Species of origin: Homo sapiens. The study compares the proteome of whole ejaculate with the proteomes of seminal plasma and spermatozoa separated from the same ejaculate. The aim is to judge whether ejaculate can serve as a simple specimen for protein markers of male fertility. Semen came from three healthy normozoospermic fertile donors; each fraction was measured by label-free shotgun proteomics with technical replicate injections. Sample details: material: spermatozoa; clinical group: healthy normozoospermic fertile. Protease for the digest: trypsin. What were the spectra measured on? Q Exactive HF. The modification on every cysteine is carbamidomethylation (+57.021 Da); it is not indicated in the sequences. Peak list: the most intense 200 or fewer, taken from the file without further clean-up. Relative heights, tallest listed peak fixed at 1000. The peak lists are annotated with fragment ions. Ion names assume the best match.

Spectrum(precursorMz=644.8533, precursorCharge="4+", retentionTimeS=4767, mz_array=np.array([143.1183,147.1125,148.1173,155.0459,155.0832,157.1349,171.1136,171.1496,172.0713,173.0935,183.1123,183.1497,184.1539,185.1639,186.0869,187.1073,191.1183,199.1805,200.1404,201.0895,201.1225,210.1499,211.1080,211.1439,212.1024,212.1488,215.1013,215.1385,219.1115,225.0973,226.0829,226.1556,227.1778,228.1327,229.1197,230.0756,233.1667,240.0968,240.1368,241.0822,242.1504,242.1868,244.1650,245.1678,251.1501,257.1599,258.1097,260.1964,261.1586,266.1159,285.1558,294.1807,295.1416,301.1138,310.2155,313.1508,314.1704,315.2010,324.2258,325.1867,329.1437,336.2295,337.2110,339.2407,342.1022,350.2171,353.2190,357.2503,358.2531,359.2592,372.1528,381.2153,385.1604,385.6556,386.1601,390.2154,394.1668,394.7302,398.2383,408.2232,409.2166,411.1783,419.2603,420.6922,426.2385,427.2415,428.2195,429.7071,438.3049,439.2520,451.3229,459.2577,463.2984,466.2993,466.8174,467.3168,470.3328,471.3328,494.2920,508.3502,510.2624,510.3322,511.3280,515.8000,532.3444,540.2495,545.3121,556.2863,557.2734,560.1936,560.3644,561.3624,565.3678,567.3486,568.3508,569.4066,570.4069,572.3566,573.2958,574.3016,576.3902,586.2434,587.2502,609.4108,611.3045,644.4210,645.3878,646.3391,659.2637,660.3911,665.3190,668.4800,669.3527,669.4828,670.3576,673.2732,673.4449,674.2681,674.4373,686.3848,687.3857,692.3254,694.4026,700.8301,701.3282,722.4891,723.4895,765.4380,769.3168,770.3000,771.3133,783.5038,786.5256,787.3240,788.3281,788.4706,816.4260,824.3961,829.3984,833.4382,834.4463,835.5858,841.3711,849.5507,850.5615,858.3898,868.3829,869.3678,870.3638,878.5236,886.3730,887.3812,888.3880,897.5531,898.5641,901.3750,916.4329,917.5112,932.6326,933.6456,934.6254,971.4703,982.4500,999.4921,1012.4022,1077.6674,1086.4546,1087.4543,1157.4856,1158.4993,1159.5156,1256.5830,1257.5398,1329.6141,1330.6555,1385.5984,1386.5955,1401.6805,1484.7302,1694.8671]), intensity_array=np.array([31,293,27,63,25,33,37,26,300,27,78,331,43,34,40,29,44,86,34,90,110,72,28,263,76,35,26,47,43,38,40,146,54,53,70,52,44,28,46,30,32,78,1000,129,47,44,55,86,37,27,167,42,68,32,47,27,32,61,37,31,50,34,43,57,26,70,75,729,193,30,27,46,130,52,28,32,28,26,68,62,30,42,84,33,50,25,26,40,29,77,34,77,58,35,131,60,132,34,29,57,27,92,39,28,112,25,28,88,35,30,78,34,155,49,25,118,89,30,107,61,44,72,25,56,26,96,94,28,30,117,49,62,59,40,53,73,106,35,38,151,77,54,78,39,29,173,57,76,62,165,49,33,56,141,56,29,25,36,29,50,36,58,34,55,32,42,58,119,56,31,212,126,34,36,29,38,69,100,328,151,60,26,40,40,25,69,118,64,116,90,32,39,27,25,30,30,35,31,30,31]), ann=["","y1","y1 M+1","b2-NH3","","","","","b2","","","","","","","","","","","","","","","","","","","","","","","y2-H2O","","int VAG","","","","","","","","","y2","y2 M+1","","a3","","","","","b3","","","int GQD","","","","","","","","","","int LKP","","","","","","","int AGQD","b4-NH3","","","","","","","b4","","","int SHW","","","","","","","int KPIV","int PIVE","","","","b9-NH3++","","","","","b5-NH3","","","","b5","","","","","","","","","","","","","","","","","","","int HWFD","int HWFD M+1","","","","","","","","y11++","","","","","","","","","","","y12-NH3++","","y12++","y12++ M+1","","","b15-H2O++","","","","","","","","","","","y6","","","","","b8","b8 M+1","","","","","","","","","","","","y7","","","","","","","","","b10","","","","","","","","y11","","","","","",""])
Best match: GNLLLKPIVEVAGQDISHWFDPK
Conf.: fairly high, 90%
Calculated monoisotopic mass: 2575.3799 Da | Precursor mass error: +1.6 ppm | Share of listed intensity explained: 23% | From protein: Cytochrome b5 domain-containing protein 1 (CYB5D1, Q6P9G0) | Location: 54-76 | Precursor neutral mass: 2575.384 Da
Another precursor seems to contribute: NPTLFIFAENDVVIPLK, 3+, precursor 644.03. Ions: b2 212.1024, y2 260.1964, b3 313.1508, y3 357.2503, y4 470.3328, b6 686.3848